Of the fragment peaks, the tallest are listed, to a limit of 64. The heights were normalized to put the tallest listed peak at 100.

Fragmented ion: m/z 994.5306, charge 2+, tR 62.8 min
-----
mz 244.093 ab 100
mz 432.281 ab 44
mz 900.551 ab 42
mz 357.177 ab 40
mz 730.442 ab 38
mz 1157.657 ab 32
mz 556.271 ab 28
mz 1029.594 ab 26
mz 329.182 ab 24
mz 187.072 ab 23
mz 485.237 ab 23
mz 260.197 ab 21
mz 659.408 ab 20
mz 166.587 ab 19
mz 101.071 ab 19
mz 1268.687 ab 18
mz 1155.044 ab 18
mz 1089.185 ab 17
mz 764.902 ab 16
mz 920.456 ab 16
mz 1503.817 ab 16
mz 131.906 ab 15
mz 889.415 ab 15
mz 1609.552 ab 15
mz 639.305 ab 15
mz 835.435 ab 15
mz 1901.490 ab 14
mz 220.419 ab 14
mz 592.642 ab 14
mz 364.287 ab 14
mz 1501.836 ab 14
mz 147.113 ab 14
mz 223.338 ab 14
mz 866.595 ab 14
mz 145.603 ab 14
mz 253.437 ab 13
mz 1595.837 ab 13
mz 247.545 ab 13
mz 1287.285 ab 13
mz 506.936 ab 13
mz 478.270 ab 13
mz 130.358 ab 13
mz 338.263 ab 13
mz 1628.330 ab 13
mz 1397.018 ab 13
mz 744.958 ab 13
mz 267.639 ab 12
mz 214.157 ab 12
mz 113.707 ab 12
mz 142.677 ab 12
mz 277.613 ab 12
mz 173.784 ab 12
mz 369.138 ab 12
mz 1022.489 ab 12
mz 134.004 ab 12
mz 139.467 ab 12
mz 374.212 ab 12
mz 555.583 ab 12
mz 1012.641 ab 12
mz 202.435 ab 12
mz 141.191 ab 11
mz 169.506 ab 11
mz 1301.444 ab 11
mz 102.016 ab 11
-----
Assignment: DAGLQAFQQEGIANITALK - secure
Mods: none
Precursor mass error: +4.6 ppm
Matched intensity: 46%
Organism: Homo sapiens
Residues the ladder does not order: D1-A2, F7-Q8, G11-I12, N14-I15, T16-A17
Peak assignments:
- 101.071: immonium Q
- 147.113: y1
- 187.072: b2
- 244.093: b3
- 260.197: y2
- 329.182: a4
- 357.177: b4
- 432.281: y4
- 485.237: b5
- 556.271: b6
- 659.408: y6
- 730.442: y7
- 900.551: y9
- 1029.594: y10
- 1157.657: y11
- 1268.687: y12-NH3
- 1503.817: y14

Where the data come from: Source organism: Homo sapiens. Recorded for this sample: clinical group: histologically normal; time: adult; material: esophagus; extract: basic reversed-phase peptide fractionation; method: basic reversed-phase fractionation, LTQ Orbitrap Velos; fraction: 17. Fragmentation | HCD.